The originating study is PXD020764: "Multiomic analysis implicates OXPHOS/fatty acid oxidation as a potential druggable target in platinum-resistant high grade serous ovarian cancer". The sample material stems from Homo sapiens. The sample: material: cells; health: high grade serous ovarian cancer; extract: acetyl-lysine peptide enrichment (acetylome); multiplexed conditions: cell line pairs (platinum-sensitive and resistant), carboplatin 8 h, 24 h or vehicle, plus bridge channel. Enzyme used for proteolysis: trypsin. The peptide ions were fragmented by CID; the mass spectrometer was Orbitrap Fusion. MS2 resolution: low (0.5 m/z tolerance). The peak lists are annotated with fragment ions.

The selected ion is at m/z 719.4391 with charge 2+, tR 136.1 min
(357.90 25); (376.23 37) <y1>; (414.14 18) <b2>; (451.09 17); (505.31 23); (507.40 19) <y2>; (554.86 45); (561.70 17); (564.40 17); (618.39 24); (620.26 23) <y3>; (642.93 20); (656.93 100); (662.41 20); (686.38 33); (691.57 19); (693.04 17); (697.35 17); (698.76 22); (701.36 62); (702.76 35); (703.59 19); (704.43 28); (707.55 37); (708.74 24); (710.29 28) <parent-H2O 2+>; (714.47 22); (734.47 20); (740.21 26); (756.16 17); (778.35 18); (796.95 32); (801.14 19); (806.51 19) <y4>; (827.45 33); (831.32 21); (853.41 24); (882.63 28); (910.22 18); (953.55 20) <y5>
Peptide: [TMT6plex]-LAAFWLMK[TMT6plex] (90%)
PTMs: a TMT 6/10/11-plex tag on the N-terminus and a TMT 6/10/11-plex tag on K8
Chemical formula: C65[13C]8H114N12[15N]2O13S
Calculated monoisotopic mass: 1436.8620 Da
Error: +1.2 ppm
Cleavages seen: 6 of 7
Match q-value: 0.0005
Taxon: Homo sapiens
Precursor neutral mass: 1436.864 Da